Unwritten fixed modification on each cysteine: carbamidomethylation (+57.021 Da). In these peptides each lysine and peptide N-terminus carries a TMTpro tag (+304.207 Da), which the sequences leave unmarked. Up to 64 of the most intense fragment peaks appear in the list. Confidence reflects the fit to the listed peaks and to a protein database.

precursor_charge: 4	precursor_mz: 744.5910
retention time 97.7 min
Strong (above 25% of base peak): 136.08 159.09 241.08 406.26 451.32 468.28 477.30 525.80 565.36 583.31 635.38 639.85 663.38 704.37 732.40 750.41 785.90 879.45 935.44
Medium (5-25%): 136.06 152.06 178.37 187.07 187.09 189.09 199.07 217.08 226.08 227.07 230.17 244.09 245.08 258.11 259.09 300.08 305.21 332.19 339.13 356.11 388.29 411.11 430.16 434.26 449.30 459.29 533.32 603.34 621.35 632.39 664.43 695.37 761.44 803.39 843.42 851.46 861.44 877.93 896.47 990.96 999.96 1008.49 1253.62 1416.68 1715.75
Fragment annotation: 136.08 = imm. Y, 159.09 = imm. W, 189.09 = internal-SE-CO, 199.07 = internal-SE-H2O, 217.08 = internal-SE, 227.07 = internal-ED-H2O, 241.08 = internal-EE-H2O, 245.08 = internal-ED, 259.09 = internal-EE, 305.21 = whole tag, 406.26 = b1, 449.30 = a2, 451.32 = y1, 459.29 = b2-H2O, 468.28 = y5^2, 477.30 = b2, 525.80 = y6^2, 565.36 = y2, 583.31 = y7^2, 635.38 = a3, 639.85 = y8^2, 663.38 = b3, 664.43 = y3, 695.37 = y9-H2O^2, 704.37 = y9^2, 732.40 = b4-H2O, 750.41 = b4, 785.90 = y10^2, 843.42 = y11^2, 851.46 = a5, 861.44 = b5-H2O, 877.93 = y12-H3PO4^2, 879.45 = b5, 935.44 = y13-H3PO4^2, 999.96 = y14-H3PO4^2, 1008.49 = b6
Peptide candidates:
1) TAWSEEDS(ph)DYEIDDRDVNK	very strong, 99%
Modifications: phosphorylation on S8 | Calculated mass: 2974.3367 Da | Explained intensity: 78% | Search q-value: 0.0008 | Stretches of unproven order: D7-S8, R15-D16

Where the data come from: The sample was prepared from Mus musculus. Experimental condition: material: pancreas tissue; extract: phosphopeptide enrichment (Fe-NTA). Digestion was done with trypsin. MS2 spectra: HCD, acquired on Orbitrap Fusion Lumos.